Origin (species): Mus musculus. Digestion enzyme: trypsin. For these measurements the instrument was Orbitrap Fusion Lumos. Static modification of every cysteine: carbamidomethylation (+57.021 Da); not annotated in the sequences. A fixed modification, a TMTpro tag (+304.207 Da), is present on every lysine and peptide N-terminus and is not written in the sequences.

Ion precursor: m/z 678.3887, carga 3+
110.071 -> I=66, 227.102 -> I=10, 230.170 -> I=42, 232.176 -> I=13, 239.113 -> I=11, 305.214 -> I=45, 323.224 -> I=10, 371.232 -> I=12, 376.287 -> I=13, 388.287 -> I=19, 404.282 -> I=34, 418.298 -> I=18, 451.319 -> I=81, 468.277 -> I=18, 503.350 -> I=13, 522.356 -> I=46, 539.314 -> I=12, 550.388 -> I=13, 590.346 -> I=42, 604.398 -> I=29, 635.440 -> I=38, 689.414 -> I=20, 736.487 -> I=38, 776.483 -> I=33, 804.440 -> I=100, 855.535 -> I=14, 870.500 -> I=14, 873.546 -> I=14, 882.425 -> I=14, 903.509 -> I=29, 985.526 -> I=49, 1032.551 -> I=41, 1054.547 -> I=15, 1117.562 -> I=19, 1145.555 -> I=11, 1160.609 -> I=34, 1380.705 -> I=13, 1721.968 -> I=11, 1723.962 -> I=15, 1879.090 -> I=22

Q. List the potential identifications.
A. VGEVDVEQHTLAK (confident)

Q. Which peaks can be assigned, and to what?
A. {"110.071": "immonium H", "239.113": "internal HT", "305.214": "cleaved tag", "376.287": "a1", "404.282": "b1", "451.319": "y1", "522.356": "y2", "590.346": "b3", "635.440": "y3", "689.414": "b4", "736.487": "y4", "804.440": "b5", "855.535": "y5-H2O", "873.546": "y5", "903.509": "b6", "1032.551": "b7", "1160.609": "b8", "1380.705": "b10-H2O"}